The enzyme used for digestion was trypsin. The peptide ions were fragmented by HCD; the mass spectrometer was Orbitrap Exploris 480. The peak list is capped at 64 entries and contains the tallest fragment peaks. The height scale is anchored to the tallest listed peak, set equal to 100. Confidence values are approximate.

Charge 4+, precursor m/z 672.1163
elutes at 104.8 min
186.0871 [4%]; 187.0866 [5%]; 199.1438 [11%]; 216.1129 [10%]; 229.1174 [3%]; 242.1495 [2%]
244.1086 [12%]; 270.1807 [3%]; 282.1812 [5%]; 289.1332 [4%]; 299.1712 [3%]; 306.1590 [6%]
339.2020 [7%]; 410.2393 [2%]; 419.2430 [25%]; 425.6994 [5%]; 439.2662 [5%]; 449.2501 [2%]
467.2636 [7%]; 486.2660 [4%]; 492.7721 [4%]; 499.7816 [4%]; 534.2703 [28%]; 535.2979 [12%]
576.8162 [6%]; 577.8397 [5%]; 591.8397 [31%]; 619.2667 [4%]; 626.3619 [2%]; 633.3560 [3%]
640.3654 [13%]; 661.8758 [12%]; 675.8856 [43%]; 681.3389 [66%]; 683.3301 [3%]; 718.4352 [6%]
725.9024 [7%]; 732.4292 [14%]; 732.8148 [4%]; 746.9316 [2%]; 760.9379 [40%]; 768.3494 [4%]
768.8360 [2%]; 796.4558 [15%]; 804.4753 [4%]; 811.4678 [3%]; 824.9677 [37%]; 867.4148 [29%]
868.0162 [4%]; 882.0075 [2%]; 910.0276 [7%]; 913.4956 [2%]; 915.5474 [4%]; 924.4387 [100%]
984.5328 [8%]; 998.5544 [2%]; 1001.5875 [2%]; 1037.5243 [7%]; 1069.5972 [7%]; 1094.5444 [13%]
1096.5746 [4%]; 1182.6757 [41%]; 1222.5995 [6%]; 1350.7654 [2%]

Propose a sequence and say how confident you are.
VVAQGVLHGHALPALGAGLGWFDLMR
Certainty: 0.99

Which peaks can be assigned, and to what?
int(QG) at 186.0871; b2 at 199.1438; int(GW-CO) at 216.1129; int(DL) at 229.1174; int(ALG) at 242.1495; int(GW) at 244.1086; b3 at 270.1807; int(ALP) at 282.1812; y2-NH3 at 289.1332; int(VAQ) at 299.1712; y2 at 306.1590; int(PALG) at 339.2020; int(PALGA) at 410.2393; y3 at 419.2430; y6-NH3^2 at 425.6994; int(PALGAG) at 467.2636; b10^2 at 499.7816; y4 at 534.2703; b11^2 at 535.2979; b12^2 at 591.8397; b13^2 at 640.3654; b14^2 at 675.8856; y5 at 681.3389; b15^2 at 732.4292; b16^2 at 760.9379; b17^2 at 796.4558; b8 at 804.4753; b18^2 at 824.9677; y6 at 867.4148; b20^2 at 910.0276; y7 at 924.4387; b10 at 998.5544; y8 at 1037.5243; b11 at 1069.5972; y9 at 1094.5444; b12 at 1182.6757; y11 at 1222.5995; b14 at 1350.7654

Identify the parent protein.
6-phosphogluconate dehydrogenase, decarboxylating (Pden_2393, A1B4N7), residues 403 to 428.

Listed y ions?
y2, y3, y4, y5, y6, y7, y8, y9 and y11.